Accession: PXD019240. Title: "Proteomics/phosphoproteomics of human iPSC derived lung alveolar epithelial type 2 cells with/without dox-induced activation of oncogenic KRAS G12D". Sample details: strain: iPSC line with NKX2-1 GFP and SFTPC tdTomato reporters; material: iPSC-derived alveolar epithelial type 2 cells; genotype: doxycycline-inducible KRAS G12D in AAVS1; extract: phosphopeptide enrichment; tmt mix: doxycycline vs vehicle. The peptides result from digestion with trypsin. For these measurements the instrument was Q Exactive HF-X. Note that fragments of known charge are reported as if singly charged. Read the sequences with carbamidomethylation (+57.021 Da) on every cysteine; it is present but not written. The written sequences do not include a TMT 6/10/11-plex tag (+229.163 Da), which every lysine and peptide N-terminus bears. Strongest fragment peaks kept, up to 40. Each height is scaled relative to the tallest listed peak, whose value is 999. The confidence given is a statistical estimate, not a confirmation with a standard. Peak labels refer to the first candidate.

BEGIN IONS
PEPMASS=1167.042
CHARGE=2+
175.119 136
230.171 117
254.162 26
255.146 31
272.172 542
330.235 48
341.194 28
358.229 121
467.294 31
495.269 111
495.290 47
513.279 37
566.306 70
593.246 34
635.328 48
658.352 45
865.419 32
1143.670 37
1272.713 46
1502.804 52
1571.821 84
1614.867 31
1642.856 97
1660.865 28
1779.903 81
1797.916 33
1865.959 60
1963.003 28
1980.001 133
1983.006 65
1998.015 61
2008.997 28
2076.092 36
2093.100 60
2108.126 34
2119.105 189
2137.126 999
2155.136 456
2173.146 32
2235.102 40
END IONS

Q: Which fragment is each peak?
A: 175.119 [y1], 230.171 [tag ion], 254.162 [y2-18], 255.146 [y2-17], 272.172 [y2], 330.235 [a1], 341.194 [y3-98], 358.229 [b1], 467.294 [a2], 495.269 [y5-98], 495.290 [b2], 566.306 [y6-98], 593.246 [y5], 658.352 [b3], 1143.670 [b5], 1272.713 [b6], 1502.804 [b8], 1571.821 [b9-98], 1642.856 [b10-98]

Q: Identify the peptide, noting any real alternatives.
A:
1) QHYQKETES[Phospho]APGS[Phospho]PR - strong